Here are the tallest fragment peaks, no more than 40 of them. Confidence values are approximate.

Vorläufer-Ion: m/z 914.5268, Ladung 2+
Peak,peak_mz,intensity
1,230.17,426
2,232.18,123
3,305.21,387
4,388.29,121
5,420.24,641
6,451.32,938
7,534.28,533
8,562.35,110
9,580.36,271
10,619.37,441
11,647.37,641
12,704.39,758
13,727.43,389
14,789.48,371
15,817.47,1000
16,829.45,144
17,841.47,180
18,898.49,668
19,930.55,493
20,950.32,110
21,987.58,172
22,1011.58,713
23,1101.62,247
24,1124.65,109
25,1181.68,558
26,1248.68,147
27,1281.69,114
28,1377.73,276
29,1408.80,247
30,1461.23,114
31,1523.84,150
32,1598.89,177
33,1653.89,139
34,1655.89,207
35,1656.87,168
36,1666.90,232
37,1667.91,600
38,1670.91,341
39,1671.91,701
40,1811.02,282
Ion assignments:
cleaved tag	305.21
b1	420.24
y1	451.32
b2	534.28
y2-H2O	562.35
y2	580.36
a3	619.37
b3	647.37
b4	704.39
y3	727.43
a5	789.48
b5	817.47
y4	841.47
y5	898.49
b6	930.55
b7	987.58
y6	1011.58
b8	1101.62
y7	1124.65
y8	1181.68
b9	1248.68
b10	1377.73
y10	1408.80
Best match: [+304.2071]-DNIGILGNFEK[+304.2071], probability 99%
PTMs: a TMTpro tag on the N-terminus and a TMTpro tag on K11; Elemental formula: C70[13C]14H136N16[15N]4O24; Monoisotopic mass: 1827.0387 Da; Error: +0.2 ppm; Backbone bonds with an ion: 10 of 10; Protein match: Large ribosomal subunit protein mL51 (Mrpl51, Q9CPY1); Location: 58-68; Precursor neutral mass: 1827.039 Da; Specificity: one end was not made by the enzyme; Order taken from the database: none

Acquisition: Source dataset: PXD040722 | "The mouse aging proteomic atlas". The specimen is from Mus musculus. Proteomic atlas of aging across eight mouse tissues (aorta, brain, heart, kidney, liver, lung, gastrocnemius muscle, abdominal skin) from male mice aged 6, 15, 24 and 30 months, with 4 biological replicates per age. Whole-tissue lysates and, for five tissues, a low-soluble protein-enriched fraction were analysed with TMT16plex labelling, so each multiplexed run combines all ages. Sample conditions: strain: C57BL/6J; genotype: wild type; mixed in run: ages 6, 15, 24 and 30 months. The proteins were cleaved with trypsin. Which instrument? Orbitrap Fusion Lumos.